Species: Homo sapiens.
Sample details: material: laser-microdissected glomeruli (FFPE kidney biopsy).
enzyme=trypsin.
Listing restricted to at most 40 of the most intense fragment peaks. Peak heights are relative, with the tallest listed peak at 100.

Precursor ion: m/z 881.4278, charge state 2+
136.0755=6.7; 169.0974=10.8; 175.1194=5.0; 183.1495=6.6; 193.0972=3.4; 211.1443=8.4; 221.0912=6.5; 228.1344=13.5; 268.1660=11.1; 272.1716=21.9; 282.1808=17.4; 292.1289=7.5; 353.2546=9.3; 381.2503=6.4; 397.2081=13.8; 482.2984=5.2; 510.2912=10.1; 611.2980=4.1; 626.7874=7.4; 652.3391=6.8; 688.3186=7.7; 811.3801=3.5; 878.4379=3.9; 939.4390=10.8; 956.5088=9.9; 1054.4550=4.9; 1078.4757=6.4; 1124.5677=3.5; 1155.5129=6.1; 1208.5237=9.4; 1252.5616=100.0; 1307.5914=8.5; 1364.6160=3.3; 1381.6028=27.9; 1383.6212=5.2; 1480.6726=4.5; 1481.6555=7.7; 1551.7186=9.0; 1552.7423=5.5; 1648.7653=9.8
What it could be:
  LPAVEPTDQAQ[Deamidated]YLC[Carbamidomethyl]R (confidence 0.95)
PTMs: deamidation on Q11 and carbamidomethylation on C14
Calculated monoisotopic mass: 1760.8403 Da
Precursor mass error: +0.4 ppm
Intensity explained: 70%
Order not fixed by the main ion series: A10-Q11, Y12-C14
Assigned peaks:
136.0755=6.7 (Y immonium); 169.0974=10.8 (internal PA); 175.1194=5.0 (y1); 183.1495=6.6 (a2); 193.0972=3.4 (?); 211.1443=8.4 (b2); 221.0912=6.5 (?); 228.1344=13.5 (?); 268.1660=11.1 (internal PAV); 272.1716=21.9 (?); 282.1808=17.4 (b3); 292.1289=7.5 (?); 353.2546=9.3 (a4); 381.2503=6.4 (b4); 397.2081=13.8 (internal PAVE); 482.2984=5.2 (a5); 510.2912=10.1 (b5); 611.2980=4.1 (y4); 626.7874=7.4 (y10^2+); 652.3391=6.8 (?); 688.3186=7.7 (?); 811.3801=3.5 (y6); 878.4379=3.9 (?); 939.4390=10.8 (y7); 956.5088=9.9 (?); 1054.4550=4.9 (y8); 1078.4757=6.4 (?); 1124.5677=3.5 (?); 1155.5129=6.1 (y9); 1208.5237=9.4 (?); 1252.5616=100.0 (y10); 1307.5914=8.5 (?); 1364.6160=3.3 (?); 1381.6028=27.9 (y11); 1383.6212=5.2 (?); 1480.6726=4.5 (y12); 1481.6555=7.7 (?); 1551.7186=9.0 (y13); 1552.7423=5.5 (?); 1648.7653=9.8 (y14)